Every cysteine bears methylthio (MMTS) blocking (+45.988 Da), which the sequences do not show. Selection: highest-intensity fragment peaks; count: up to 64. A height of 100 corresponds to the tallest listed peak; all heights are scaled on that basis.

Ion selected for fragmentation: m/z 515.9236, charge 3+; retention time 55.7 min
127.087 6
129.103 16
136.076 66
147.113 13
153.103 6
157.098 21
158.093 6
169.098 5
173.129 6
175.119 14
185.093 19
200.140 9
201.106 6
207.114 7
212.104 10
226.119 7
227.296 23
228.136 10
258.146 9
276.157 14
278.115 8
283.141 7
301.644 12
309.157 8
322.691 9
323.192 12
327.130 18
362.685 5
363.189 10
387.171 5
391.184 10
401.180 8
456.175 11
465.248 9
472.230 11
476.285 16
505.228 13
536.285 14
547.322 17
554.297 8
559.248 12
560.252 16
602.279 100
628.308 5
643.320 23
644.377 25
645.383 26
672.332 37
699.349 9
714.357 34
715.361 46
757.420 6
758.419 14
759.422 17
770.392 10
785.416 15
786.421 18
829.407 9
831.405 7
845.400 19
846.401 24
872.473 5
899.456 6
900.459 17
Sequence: GPQTVAYNLPNDEK - 99%
Elemental formula: C67H104N18O24
Mass error: +1.2 ppm
Explained intensity: 40%
Bond coverage: 9 of 13
Observed mass: 1544.749 Da
Peak annotations:
127.087 6 a2
129.103 16 y1-H2O
136.076 66 Y immonium
147.113 13 y1
153.103 6 ?
157.098 21 ?
158.093 6 ?
169.098 5 ?
173.129 6 ?
175.119 14 ?
185.093 19 ?
200.140 9 ?
201.106 6 ?
207.114 7 ?
212.104 10 ?
226.119 7 ?
227.296 23 ?
228.136 10 ?
258.146 9 y2-H2O
276.157 14 y2
278.115 8 ?
283.141 7 b3
301.644 12 y5(2+)
309.157 8 ?
322.691 9 ?
323.192 12 ?
327.130 18 int PND
362.685 5 ?
363.189 10 ?
387.171 5 ?
391.184 10 y3
401.180 8 ?
456.175 11 int PNDE
465.248 9 b5-H2O
472.230 11 ?
476.285 16 ?
505.228 13 y4
536.285 14 b6-H2O
547.322 17 ?
554.297 8 b6
559.248 12 ?
560.252 16 ?
602.279 100 y5
628.308 5 ?
643.320 23 ?
644.377 25 ?
645.383 26 ?
672.332 37 ?
699.349 9 b7-H2O
714.357 34 ?
715.361 46 y6
757.420 6 ?
758.419 14 ?
759.422 17 ?
770.392 10 ?
785.416 15 ?
786.421 18 ?
829.407 9 y7
831.405 7 b8
845.400 19 ?
846.401 24 ?
872.473 5 ?
899.456 6 ?
900.459 17 ?

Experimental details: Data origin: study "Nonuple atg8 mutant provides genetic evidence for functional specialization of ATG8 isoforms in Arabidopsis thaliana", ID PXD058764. The sample was sourced from Arabidopsis thaliana. Sample conditions: strain: Col-0; material: seedlings, 7-day-old; extract: streptavidin pull-down of biotinylated proteins, on-bead trypsin digest. For digestion, trypsin was used. Acquired on Orbitrap Exploris 480 with HCD.